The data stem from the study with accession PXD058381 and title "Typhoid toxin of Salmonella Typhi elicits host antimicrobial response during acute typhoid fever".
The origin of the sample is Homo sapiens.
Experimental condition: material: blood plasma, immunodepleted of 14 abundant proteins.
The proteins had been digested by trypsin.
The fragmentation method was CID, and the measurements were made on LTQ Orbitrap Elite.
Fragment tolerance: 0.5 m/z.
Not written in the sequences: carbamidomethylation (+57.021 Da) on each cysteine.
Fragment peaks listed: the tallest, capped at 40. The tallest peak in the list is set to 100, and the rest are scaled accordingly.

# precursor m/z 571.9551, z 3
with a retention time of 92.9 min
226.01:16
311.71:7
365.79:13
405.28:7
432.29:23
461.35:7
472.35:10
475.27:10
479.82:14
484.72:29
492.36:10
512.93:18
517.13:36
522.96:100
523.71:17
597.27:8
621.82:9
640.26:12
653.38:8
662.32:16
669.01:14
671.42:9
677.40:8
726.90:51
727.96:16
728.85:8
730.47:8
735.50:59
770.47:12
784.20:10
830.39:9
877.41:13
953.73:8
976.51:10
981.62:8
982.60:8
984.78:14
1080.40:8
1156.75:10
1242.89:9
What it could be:
1. FPQVSMFFTHTFPK (prob. 99%)
Molecular formula: C84H116N18O19S
Error: +2.9 ppm
Explained intensity: 51%
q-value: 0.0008
From protein: Histidine-rich glycoprotein (HRG, P04196)
Fragment annotation: y6++ = 365.79; b4 = 472.35; y4-NH3 = 475.27; y4 = 492.36; y8++ = 512.93; y13-H2O+++ = 517.13; y13+++ = 522.96; y10++ = 621.82; b11-H2O++ = 653.38; y11++ = 671.42; y6 = 730.47; y12++ = 735.50; y13++ = 784.20; y7 = 877.41; b8 = 984.78; y10 = 1242.89